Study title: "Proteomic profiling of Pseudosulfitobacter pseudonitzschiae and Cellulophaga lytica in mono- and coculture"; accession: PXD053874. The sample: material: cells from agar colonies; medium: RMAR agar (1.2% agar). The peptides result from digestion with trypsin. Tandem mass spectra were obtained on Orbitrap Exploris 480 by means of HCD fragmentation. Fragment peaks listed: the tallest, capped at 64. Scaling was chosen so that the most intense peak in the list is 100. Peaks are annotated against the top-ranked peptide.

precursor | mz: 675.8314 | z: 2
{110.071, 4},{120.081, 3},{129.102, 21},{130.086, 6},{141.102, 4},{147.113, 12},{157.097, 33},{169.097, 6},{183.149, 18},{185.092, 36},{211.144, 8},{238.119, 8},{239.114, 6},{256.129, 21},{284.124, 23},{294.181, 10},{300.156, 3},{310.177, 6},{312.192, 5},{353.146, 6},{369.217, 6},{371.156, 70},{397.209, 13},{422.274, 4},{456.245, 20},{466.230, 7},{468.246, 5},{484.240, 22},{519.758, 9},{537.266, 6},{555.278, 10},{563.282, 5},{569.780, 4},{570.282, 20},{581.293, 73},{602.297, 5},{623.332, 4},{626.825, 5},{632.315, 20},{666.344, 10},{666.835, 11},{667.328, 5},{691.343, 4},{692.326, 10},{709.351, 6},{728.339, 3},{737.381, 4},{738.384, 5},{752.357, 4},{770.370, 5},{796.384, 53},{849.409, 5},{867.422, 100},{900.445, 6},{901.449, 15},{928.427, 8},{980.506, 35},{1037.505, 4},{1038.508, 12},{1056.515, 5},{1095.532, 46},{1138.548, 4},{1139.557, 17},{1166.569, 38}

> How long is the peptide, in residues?
13 residues.

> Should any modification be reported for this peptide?
No, there is none to report.

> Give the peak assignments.
147.113 y1 +K, 310.177 y2 +Y, 397.209 y3 +S, 581.293 y5 +PS, 709.351 y6 +Q, 796.384 y7 +S, 980.506 y9 +IA, 1095.532 y10 +D, 1166.569 y11 +A, 632.315 y12²⁺ +P, 185.092 b2 +SP, 256.129 b3 +A, 371.156 b4 +D, 484.240 b5 +I, 555.278 b6 +A, 770.370 b8 +SQ, 867.422 b9 +P, 129.102 y1-H2O, 130.086 y1-NH3, 563.282 y5-H2O, 691.343 y6-H2O, 692.326 y6-NH3, 238.119 b3-H2O, 353.146 b4-H2O, 466.230 b5-H2O, 537.266 b6-H2O, 752.357 b8-H2O, 849.409 b9-H2O, 157.097 a2, 456.245 a5, 141.102 PA-CO internal, 169.097 PA internal, 284.124 PAD internal, 300.156 ADI internal, 468.246 PADIA internal

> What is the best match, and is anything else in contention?
1. SPADIASQPSSYK	firm